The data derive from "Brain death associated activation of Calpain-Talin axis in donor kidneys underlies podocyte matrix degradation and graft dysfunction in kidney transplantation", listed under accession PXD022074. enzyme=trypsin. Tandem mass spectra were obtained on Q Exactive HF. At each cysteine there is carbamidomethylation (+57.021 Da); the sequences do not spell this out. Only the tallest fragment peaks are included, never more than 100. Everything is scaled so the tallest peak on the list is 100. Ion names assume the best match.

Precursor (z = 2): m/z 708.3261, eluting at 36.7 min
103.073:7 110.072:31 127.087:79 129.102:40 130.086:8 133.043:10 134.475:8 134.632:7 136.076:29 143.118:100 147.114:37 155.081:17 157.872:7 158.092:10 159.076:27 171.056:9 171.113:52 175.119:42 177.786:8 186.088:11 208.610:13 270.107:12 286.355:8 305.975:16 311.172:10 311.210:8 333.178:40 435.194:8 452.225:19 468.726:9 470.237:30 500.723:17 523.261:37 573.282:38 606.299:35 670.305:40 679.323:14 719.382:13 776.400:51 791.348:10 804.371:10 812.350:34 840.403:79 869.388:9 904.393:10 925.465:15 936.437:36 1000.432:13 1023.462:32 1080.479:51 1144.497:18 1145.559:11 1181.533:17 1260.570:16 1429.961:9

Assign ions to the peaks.
133.043 C(cam) immonium | 136.076 Y immonium | 143.118 a2 | 158.092 y1-NH3 | 171.113 b2 | 175.119 y1 | 311.172 b4-H2O | 435.194 y3-NH3 | 452.225 y3 | 500.723 y8^2 | 523.261 y4 | 606.299 y5-CH4SO | 670.305 y5 | 719.382 y6-CH4SO | 840.403 y7 | 936.437 y8-CH4SO | 1000.432 y8 | 1144.497 y10 | 1181.533 y11-CH4SO

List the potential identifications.
GITGSCGLM(+15.99)ANYR (confidence 99%)